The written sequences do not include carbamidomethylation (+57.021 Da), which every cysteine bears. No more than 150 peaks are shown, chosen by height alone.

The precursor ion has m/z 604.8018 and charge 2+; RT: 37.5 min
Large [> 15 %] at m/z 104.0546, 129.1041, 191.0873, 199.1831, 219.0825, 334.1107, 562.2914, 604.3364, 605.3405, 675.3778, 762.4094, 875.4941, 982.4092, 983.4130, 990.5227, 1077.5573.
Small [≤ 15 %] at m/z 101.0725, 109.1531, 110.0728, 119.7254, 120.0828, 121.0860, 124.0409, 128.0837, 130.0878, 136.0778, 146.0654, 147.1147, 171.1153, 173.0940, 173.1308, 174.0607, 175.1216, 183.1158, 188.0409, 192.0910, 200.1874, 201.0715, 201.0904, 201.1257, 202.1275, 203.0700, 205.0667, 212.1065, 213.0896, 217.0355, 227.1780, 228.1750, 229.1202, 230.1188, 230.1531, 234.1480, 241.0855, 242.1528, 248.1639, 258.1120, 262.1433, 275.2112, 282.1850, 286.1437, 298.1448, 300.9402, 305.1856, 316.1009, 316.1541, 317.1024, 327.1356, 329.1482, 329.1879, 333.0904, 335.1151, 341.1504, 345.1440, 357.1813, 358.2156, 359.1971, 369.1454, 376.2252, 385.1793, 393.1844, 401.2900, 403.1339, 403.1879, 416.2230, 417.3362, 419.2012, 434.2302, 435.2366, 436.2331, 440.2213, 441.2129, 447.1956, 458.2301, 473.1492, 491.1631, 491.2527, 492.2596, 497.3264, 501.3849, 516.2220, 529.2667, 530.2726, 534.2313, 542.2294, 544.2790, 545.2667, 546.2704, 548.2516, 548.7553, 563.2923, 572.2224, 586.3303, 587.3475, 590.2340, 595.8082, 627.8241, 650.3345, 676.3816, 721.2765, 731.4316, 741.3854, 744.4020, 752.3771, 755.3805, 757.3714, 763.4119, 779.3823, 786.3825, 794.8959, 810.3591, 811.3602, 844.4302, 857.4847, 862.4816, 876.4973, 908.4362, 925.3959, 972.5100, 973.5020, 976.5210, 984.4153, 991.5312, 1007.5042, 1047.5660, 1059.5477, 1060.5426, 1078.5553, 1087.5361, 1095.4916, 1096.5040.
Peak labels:
101.0725,imm. Q
104.0546,imm. M
129.1041,y_1-H2O
130.0878,y_1-NH3
147.1147,y_1
173.0940,int EA-CO
173.1308,int LS-CO
183.1158,int LS-H2O
191.0873,a_2
192.0910,a_2 isotope
201.0715,b_2-H2O
201.0904,int EA
201.1257,int LS
202.1275,int LS isotope
203.0700,int SD
219.0825,b_2
229.1202,int DL
230.1188,int QE-CO
234.1480,y_2
242.1528,int IQ
258.1120,int QE
298.1448,int SDL-H2O
305.1856,y_3
316.1009,b_3-H2O
316.1541,int SDL
317.1024,b_3-H2O isotope
329.1482,int QEA
329.1879,y_6-H2O++
334.1107,b_3
335.1151,b_3 isotope
403.1879,int SDLS
416.2230,y_4-H2O
419.2012,a_4
434.2302,y_4
435.2366,y_4 isotope
447.1956,b_4
458.2301,int SIQE
516.2220,b_5-H2O
534.2313,b_5
544.2790,y_5-H2O
545.2667,y_5-NH3
546.2704,y_5-NH3 isotope
562.2914,y_5
563.2923,y_5 isotope
675.3778,y_6
676.3816,y_6 isotope
744.4020,y_7-H2O
757.3714,b_7-H2O
762.4094,y_7
763.4119,y_7 isotope
857.4847,y_8-H2O
875.4941,y_8
876.4973,y_8 isotope
972.5100,y_9-H2O
990.5227,y_9
991.5312,y_9 isotope
1059.5477,y_10-H2O
1060.5426,y_10-H2O isotope
1077.5573,y_10
1078.5553,y_10 isotope
Top candidate: MSDLSIQEASK
Confidence in the match: 0.99
Modified residues: none | Molecular formula: C49H85N13O20S | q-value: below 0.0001 | Observed mass: 1207.589 Da

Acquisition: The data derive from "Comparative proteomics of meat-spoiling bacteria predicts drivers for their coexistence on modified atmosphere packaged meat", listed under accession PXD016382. Conditions of this sample: material: bacterial cells; medium: meat simulation medium; time: exponential growth phase. The digest was prepared with trypsin. Data were collected with HCD fragmentation on Q Exactive HF-X.